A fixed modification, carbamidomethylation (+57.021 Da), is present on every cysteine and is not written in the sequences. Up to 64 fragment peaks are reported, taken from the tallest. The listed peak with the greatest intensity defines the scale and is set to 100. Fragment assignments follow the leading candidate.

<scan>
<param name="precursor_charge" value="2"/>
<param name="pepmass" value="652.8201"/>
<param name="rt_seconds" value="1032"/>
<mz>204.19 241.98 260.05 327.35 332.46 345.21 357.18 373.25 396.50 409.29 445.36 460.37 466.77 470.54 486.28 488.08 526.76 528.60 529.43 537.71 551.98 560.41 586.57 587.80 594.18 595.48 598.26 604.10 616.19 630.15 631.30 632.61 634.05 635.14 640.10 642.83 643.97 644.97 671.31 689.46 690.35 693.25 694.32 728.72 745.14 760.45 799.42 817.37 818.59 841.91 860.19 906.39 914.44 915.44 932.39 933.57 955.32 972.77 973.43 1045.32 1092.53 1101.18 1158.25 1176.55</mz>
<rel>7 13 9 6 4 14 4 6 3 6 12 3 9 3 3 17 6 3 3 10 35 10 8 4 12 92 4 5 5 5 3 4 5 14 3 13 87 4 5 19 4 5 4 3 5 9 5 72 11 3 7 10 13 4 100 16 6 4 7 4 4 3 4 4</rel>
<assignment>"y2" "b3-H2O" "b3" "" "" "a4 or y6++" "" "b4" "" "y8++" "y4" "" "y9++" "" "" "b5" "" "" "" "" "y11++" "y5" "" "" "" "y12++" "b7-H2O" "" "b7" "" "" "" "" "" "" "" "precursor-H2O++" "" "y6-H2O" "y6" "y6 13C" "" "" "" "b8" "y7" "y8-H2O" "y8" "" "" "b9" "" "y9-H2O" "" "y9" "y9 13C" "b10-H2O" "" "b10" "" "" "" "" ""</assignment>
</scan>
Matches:
  DSGIDGAEDLKGK (99%)
Matched intensity: 75%
Cleavages seen: 11 of 12
Protein: Putative thiamine biosynthesis protein (CLNEO_01630, A0A136WHW1)
Location: 137-149
Measured neutral mass: 1303.626 Da

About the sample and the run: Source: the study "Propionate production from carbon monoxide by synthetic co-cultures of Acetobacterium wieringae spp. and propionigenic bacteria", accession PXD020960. Species in the dataset: Acetobacterium wieringae and Anaerotignum neopropionicum DSM 3847. The study asks how a synthetic co-culture of the carboxydotrophic acetogen Acetobacterium wieringae strain JM and the propionigenic Anaerotignum neopropionicum converts carbon monoxide into propionate. Co-cultures grown on CO with acetate were sampled for proteomics at the acetogenic phase (day 4) and at later propionigenic phases (days 11 and 15); gel lanes were cut into slices and measured separately. The sample: strain: Acetobacterium wieringae strain JM + Anaerotignum neopropionicum DSM 3847; material: cell pellet; treatment: carbon monoxide with 20 mM acetate; medium: basal medium with 1 mM formate, 0.1 g/L yeast extract, 20 mM acetate, CO/N2/CO2 (50:30:20) headspace; time: day 15; extract: SDS lysate, in-gel trypsin digest; fraction: gel slice 2. The proteins underwent trypsin digestion. Run on LTQ Orbitrap, fragmented with CID. Low-resolution MS/MS; allow 0.5 m/z on fragment masses.